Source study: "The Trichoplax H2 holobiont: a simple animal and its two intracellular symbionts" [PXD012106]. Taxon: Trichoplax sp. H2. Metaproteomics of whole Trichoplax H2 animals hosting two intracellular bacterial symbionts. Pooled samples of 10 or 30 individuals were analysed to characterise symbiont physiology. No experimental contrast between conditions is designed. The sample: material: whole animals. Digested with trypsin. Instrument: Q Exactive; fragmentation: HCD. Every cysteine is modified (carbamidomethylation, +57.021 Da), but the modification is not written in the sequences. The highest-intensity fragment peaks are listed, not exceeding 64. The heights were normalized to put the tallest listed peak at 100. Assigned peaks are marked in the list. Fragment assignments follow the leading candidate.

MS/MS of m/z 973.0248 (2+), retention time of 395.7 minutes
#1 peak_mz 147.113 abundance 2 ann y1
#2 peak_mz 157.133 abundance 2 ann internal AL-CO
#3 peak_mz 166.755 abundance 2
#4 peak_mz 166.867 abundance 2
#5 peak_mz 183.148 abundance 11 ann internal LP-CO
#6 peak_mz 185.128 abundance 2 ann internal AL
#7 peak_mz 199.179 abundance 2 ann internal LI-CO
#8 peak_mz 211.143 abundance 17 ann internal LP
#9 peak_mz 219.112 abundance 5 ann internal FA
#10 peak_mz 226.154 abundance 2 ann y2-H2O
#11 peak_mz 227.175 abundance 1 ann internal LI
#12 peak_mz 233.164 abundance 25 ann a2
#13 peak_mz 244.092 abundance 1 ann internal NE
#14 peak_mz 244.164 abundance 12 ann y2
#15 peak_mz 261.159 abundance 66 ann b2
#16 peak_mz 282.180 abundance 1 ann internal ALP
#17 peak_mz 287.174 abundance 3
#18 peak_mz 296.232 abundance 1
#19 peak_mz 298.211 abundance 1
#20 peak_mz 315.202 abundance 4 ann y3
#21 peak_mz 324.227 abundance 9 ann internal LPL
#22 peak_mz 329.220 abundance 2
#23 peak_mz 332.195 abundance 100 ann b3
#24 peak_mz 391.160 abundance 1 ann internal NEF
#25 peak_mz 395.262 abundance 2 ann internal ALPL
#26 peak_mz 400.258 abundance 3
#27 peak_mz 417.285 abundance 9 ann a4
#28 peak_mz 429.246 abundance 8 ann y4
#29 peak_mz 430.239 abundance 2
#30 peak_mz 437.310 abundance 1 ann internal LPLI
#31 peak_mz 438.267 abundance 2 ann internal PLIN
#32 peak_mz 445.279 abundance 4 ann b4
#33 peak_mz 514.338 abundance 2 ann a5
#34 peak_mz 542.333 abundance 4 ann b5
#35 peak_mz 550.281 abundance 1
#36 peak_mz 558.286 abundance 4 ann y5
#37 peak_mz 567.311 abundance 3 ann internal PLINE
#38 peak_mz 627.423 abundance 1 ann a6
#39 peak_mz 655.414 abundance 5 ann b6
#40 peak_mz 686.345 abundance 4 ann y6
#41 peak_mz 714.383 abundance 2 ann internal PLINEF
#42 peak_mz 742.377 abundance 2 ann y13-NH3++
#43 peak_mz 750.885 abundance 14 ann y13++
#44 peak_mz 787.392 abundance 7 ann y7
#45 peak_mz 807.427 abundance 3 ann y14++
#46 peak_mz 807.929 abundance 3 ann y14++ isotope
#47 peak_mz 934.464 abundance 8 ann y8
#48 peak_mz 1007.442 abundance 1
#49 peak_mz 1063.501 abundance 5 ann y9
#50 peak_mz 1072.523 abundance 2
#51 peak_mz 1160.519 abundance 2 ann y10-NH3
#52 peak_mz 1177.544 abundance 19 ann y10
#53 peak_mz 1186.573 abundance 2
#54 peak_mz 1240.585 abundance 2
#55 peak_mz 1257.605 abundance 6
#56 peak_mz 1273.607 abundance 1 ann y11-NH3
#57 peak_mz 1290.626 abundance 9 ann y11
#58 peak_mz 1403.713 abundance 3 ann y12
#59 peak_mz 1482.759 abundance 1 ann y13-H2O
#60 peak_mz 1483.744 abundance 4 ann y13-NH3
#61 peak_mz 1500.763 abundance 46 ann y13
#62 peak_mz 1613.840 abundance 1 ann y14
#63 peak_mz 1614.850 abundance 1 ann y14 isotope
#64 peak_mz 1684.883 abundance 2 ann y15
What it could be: {"IFALPLINEFTQENAPK": "99%"}
Calculated monoisotopic mass: 1944.0357 Da
Explained intensity: 94%
Bonds covered: 15 of 16
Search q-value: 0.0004
Stretches of unproven order: I1-F2